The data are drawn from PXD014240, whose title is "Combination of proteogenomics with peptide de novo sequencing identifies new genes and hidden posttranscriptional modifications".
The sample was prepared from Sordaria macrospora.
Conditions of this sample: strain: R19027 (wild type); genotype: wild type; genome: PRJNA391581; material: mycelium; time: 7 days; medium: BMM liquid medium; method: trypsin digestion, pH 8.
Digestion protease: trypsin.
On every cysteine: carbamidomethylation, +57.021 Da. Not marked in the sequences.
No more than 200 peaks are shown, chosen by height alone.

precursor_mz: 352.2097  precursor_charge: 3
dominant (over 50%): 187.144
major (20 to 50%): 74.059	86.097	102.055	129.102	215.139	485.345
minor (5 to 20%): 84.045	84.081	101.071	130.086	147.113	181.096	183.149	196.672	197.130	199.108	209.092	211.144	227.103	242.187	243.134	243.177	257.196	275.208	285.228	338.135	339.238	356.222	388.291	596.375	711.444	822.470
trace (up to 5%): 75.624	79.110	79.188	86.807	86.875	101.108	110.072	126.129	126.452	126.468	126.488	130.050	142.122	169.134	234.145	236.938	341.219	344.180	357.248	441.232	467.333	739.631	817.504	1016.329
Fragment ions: 187.144 (a2); 485.345 (y4); 129.102 (y1-H2O); 215.139 (b2); 86.097 (imm. L/I); 102.055 (imm. E); 74.059 (y1 2+); 84.045 (imm. E-H2O); 227.103 (internal EP); 84.081 (imm. K-NH3); 822.470 (y7-H2O); 209.092 (internal EP-H2O); 147.113 (y1); 275.208 (y2); 711.444 (y6); 339.238 (internal PLK); 199.108 (internal EP-CO); 130.086 (y1-NH3); 356.222 (y6 2+); 242.187 (internal LK); 183.149 (internal PL-CO); 596.375 (y5-H2O); 243.177 (y4 2+); 197.130 (b2-H2O); 257.196 (y2-H2O); 211.144 (internal PL); 388.291 (y3); 243.134 (internal LE); 344.180 (b3); 467.333 (y4-H2O); 441.232 (b4); 101.108 (imm. K)
Potential peptides:
1. TLEPEPLKK (99%)
Chemical formula: C48H83N11O15 | Error: +0.2 ppm | Backbone bonds with an ion: 7 of 8 | Order taken from the database: T1-L2